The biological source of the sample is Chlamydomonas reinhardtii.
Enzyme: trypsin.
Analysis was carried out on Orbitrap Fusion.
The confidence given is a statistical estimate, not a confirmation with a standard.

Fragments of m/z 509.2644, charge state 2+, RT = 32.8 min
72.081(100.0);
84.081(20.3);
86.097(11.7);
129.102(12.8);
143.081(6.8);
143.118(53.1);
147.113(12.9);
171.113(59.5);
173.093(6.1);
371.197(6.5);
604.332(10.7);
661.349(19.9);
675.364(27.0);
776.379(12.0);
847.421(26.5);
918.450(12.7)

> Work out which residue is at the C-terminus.
Residue: lysine (K).

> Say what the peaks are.
72.081 -> Imm-V, 84.081 -> Imm-K-NH3, 86.097 -> Imm-L/I, 129.102 -> y1-H2O, 143.081 -> internal-AA, 143.118 -> a2, 147.113 -> y1, 171.113 -> b2, 604.332 -> y6, 661.349 -> y7, 776.379 -> y8, 847.421 -> y9, 918.450 -> y10

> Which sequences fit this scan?
1. VAADGSLDAAK [near certain]

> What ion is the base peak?
That peak, m/z 72.081, is Imm-V: the immonium ion of valine.